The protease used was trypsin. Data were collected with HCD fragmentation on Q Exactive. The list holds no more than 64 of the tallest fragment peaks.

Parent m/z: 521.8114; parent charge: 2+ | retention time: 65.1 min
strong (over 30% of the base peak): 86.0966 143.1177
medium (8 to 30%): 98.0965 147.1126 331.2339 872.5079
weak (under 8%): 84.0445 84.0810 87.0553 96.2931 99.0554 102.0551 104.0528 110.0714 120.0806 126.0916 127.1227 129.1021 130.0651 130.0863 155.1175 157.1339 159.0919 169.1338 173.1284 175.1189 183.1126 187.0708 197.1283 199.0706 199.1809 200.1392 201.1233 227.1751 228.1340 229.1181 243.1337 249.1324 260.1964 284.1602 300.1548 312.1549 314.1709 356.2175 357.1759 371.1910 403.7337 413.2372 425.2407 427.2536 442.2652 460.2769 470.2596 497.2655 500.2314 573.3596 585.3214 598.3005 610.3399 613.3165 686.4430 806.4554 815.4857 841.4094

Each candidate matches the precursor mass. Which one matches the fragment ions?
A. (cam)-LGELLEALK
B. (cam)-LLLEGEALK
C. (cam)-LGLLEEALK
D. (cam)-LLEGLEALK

A: (cam)-LGELLEALK. b and y ions matched to peaks: 11 for A, 5 for B, 7 for C and 8 for D.

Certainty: highly likely, 90%
Peaks accounted for:
143.1177: a1
86.0966: imm(L/I)
331.2339: y3
872.5079: y8
147.1126: y1
228.1340: b2
573.3596: y5
129.1021: y1-H2O
300.1548: int. GEL
460.2769: y4
130.0863: y1-NH3
84.0810: imm(K-NH3)
314.1709: int. LEA
686.4430: y6
260.1964: y2
357.1759: b3
200.1392: a2
102.0551: imm(E)
243.1337: int. EL
84.0445: imm(E-H2O)
427.2536: int. LLEA
815.4857: y7
199.1809: int. LL-CO
470.2596: b4
227.1751: int. LL
356.2175: int. ELL
187.0708: int. GE
442.2652: y4-H2O
413.2372: int. GELL